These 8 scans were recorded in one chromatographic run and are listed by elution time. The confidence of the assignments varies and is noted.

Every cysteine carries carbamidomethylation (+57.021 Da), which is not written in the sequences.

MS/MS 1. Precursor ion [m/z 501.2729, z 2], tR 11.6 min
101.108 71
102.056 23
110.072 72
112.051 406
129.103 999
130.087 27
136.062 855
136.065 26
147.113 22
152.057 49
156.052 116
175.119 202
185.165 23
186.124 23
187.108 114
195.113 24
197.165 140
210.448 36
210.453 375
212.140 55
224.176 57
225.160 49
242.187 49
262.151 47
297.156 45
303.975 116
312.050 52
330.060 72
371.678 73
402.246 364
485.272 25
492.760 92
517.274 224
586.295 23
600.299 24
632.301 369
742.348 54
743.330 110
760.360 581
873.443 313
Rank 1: KIQN(deam)DAGVR
Match confidence: 0.99
Next best: none close
Order taken from the database: A6-V8
Annotated peaks:
  175.119 y1 +R
  402.246 y4 +AGV
  517.274 y5 +D
  632.301 y6 +N(deam)
  760.360 y7 +Q
  873.443 y8 +I
  242.187 b2 +KI
  485.272 b4 +QN(deam)
  600.299 b5 +D
  742.348 y7-H2O
  743.330 y7-NH3
  371.678 y7-H2O^2+
  224.176 b2-H2O
  225.160 b2-NH3
  101.108 a1
  492.760 precursor-NH3^2+

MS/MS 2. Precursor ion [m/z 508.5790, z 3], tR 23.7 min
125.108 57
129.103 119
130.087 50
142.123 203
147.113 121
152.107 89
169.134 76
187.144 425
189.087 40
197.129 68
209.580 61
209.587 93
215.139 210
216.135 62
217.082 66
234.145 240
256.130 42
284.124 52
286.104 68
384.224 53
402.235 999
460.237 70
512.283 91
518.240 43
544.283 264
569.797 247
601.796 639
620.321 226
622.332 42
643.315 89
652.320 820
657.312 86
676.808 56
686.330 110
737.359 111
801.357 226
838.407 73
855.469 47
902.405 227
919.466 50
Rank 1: LTDCVVM(diox)RDPASK
Match confidence: 0.40
Next best: something else (0.60)
Annotated peaks:
  147.113 y1 +K
  234.145 y2 +S
  402.235 y4 +PA
  215.139 b2 +LT
  129.103 y1-H2O
  130.087 y1-NH3
  216.135 y2-H2O
  384.224 y4-H2O
  197.129 b2-H2O
  187.144 a2
  256.130 internal PAS
  284.124 internal DPA

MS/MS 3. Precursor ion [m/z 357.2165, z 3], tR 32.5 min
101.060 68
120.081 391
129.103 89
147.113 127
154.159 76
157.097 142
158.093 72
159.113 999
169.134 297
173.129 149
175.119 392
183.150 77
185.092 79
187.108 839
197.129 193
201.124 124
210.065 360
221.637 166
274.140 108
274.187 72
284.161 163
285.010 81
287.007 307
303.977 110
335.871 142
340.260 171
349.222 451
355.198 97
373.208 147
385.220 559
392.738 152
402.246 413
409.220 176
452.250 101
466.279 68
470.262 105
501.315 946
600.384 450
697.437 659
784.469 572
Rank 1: VSVSPVVQVR
Match confidence: 0.75
Next best: something else (0.25)
Annotated peaks:
  175.119 y1 +R
  274.187 y2 +V
  402.246 y3 +Q
  501.315 y4 +V
  600.384 y5 +V
  697.437 y6 +P
  349.222 y6^2+
  784.469 y7 +S
  392.738 y7^2+
  187.108 b2 +VS
  373.208 b4 +VS
  470.262 b5 +P
  158.093 y1-NH3
  385.220 y3-NH3
  355.198 b4-H2O
  452.250 b5-H2O
  159.113 a2
  157.097 internal SP-CO
  169.134 internal PV-CO
  185.092 internal SP
  197.129 internal PV
  274.140 internal SVS
  284.161 internal VSP

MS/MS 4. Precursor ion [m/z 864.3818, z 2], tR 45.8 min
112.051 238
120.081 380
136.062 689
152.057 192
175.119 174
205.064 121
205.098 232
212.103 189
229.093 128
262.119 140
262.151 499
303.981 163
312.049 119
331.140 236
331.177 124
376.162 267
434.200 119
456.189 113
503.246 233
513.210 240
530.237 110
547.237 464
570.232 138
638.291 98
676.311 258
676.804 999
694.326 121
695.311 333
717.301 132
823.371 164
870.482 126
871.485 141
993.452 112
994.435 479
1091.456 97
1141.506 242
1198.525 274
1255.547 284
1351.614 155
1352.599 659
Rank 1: FGGNPGGFGNQGGFGN(deam)SR
Match confidence: 0.99
Next best: none close
Protein match: TAR DNA-binding protein 43 (Tardbp, Q921F2)
Order taken from the database: F1-G2, G9-N10, G13-F14, G15-N16
Annotated peaks:
  175.119 y1 +R
  262.151 y2 +S
  434.200 y4 +GN(deam)
  638.291 y6 +GF
  695.311 y7 +G
  823.371 y8 +Q
  994.435 y10 +GN
  1141.506 y11 +F
  1198.525 y12 +G
  1255.547 y13 +G
  1352.599 y14 +P
  676.804 y14^2+
  205.098 b2 +FG
  262.119 b3 +G
  376.162 b4 +N
  530.237 b6 +PG
  456.189 b5-NH3
  513.210 b6-NH3
  570.232 b7-NH3
  717.301 b8-NH3
  212.103 internal NP
  229.093 internal GGN
  120.081 imm(F)

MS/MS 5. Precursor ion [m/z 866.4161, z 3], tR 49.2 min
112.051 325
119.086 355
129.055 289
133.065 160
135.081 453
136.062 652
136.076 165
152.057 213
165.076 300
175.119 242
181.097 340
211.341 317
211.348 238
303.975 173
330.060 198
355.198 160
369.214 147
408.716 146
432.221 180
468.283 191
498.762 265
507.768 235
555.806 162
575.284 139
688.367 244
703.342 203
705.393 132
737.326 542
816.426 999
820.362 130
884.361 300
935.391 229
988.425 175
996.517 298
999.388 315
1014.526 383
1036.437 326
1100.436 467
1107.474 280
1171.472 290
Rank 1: IPSAVGYQPTLATDM(ox)GTMQERITT
Match confidence: 0.30
Next best: IPSAVGYQPTLATDMGTM(ox)QERITT (0.30); something else (0.40)
These differ only in where the modification sits.
Annotated peaks (first sequence):
  369.214 b4
  468.283 b5 +V
  688.367 b7 +GY
  816.426 b8 +Q
  1014.526 b10 +PT
  996.517 b10-H2O
  355.198 internal PSAV
  575.284 internal PSAVGY
  136.076 imm(Y)

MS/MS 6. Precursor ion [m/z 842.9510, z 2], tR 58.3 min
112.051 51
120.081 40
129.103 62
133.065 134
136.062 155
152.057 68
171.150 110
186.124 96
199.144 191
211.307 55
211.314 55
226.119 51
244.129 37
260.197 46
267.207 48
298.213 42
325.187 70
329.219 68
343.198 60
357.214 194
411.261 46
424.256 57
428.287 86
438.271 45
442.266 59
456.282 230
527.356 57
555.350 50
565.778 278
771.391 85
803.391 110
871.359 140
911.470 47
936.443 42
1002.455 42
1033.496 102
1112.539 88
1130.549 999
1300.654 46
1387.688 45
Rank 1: VVVSGLPPSGSW(ox)QDLK
Match confidence: 0.65
Next best: something else (0.35)
Annotated peaks:
  260.197 y2 +LK
  936.443 y8
  1033.496 y9 +P
  1130.549 y10 +P
  565.778 y10^2+
  1300.654 y12 +GL
  1387.688 y13 +S
  199.144 b2 +VV
  298.213 b3 +V
  442.266 b5 +SG
  555.350 b6 +L
  129.103 y1-H2O
  357.214 y3-H2O
  1112.539 y10-H2O
  424.256 b5-H2O
  171.150 a2
  527.356 a6
  226.119 internal VSG-H2O
  244.129 internal VSG
  343.198 internal VVSG

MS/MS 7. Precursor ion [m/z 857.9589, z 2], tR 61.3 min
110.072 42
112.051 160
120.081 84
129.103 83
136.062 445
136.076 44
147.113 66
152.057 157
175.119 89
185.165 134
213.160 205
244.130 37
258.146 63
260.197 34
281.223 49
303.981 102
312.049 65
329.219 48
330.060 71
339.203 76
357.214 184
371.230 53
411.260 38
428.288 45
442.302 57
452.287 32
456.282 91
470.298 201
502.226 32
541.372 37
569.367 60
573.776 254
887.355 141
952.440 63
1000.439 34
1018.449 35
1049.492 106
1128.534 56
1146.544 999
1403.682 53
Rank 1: VLVSGLPPSGSW(diox)QDLK
Match confidence: 0.80
Next best: something else (0.20)
Annotated peaks:
  147.113 y1 +K
  260.197 y2 +L
  952.440 y8
  1049.492 y9 +P
  1146.544 y10 +P
  573.776 y10^2+
  1403.682 y13 +SGL
  213.160 b2 +VL
  456.282 b5 +VSG
  569.367 b6 +L
  129.103 y1-H2O
  357.214 y3-H2O
  1128.534 y10-H2O
  185.165 a2
  428.288 a5
  541.372 a6
  244.130 internal VSG
  258.146 internal SGL

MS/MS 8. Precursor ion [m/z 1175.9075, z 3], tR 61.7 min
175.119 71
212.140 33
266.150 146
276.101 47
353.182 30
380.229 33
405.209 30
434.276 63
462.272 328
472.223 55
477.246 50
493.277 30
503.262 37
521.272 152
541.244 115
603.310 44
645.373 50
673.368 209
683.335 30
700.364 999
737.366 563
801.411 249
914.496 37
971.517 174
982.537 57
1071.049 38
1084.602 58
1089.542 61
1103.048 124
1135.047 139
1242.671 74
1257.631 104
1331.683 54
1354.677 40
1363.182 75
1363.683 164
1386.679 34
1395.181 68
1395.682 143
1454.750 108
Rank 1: GAM(ox)PPAPVPPGTPAPPGPATMM(diox)PDGTLGLTPPTTER
Match confidence: 0.20
Next best: GAM(ox)PPAPVPPGTPAPPGPATM(diox)MPDGTLGLTPPTTER (0.20); something else (0.60)
These differ only in where the modification sits.
Annotated peaks (first sequence):
  175.119 y1 +R
  405.209 y3 +TE
  603.310 y5 +PT
  700.364 y6 +P
  801.411 y7 +T
  914.496 y8 +L
  971.517 y9 +G
  1084.602 y10 +L
  1242.671 y12 +GT
  1454.750 y14 +PD
  1135.047 y22^2+
  1395.181 y28^2+
  276.101 b3 +GAM(ox)
  541.244 b6 +PPA
  737.366 b8 +PV
  1089.542 b12
  1257.631 b14 +PA
  1354.677 b15 +P
  683.335 y6-NH3
  1386.679 y28-NH3^2+
  477.246 b6-CH4SO
  673.368 b8-CH4SO
  266.150 internal PPA
  353.182 internal PPGT
  462.272 internal PPAPV
  521.272 internal PPGTPA
  1395.682 y28^2+ iso1

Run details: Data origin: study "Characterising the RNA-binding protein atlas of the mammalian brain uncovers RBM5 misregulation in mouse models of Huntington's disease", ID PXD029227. Species: Mus musculus. Sample conditions: material: brain hemisphere dissociated cells; genotype: wild type (R6/2 littermate); treatment: UV cross-linked (254 nm); extract: oligo(dT) pull-down of RNA-bound peptides; method: Q Exactive HF, C18 nanoLC, DDA. Digestion enzyme: trypsin. Ions fragmented via HCD.